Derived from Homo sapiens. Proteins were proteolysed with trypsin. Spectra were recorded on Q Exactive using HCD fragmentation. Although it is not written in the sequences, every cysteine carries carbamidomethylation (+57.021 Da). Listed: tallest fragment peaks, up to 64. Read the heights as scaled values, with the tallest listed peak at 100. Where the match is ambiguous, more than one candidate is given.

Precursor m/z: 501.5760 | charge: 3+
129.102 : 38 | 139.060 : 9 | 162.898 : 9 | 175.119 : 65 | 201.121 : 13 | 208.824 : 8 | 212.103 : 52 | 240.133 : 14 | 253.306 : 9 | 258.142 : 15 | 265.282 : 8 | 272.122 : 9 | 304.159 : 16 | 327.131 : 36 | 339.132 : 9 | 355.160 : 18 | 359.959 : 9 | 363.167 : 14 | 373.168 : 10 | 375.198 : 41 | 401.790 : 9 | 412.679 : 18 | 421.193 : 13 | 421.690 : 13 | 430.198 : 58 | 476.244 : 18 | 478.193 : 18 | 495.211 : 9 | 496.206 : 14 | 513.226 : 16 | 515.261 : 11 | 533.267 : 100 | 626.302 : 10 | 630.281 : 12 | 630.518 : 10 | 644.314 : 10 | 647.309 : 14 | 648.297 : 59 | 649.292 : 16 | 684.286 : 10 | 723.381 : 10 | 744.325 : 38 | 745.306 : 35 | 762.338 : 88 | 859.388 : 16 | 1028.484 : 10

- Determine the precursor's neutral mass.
  It is 1501.706 Da, since (m/z − 1.00728) × 3 gives that value.

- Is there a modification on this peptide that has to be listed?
  Yes. Reportable: deamidation on Q13.

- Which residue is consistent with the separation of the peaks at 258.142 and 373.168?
  The separation is 115.026, consistent with aspartate (D) at residue mass 115.027.

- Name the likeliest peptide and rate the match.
  EKDISAPNDGTAQ(deam)R
Posterior probability: 99%

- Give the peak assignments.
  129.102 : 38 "n/a" | 139.060 : 9 "n/a" | 162.898 : 9 "n/a" | 175.119 : 65 "y1" | 201.121 : 13 "int IS" | 208.824 : 8 "n/a" | 212.103 : 52 "int PN" | 240.133 : 14 "b2-H2O" | 253.306 : 9 "n/a" | 258.142 : 15 "b2" | 265.282 : 8 "n/a" | 272.122 : 9 "n/a" | 304.159 : 16 "y2" | 327.131 : 36 "int PND" | 339.132 : 9 "n/a" | 355.160 : 18 "b3-H2O" | 359.959 : 9 "n/a" | 363.167 : 14 "n/a" | 373.168 : 10 "b3" | 375.198 : 41 "y3" | 401.790 : 9 "n/a" | 412.679 : 18 "n/a" | 421.193 : 13 "y8-H2O^2" | 421.690 : 13 "y8-NH3^2" | 430.198 : 58 "y8^2" | 476.244 : 18 "y4" | 478.193 : 18 "n/a" | 495.211 : 9 "n/a" | 496.206 : 14 "n/a" | 513.226 : 16 "n/a" | 515.261 : 11 "y5-H2O" | 533.267 : 100 "y5" | 626.302 : 10 "n/a" | 630.281 : 12 "y6-H2O" | 630.518 : 10 "n/a" | 644.314 : 10 "b6" | 647.309 : 14 "n/a" | 648.297 : 59 "y6" | 649.292 : 16 "n/a" | 684.286 : 10 "n/a" | 723.381 : 10 "n/a" | 744.325 : 38 "y7-H2O" | 745.306 : 35 "y7-NH3" | 762.338 : 88 "y7" | 859.388 : 16 "y8" | 1028.484 : 10 "n/a"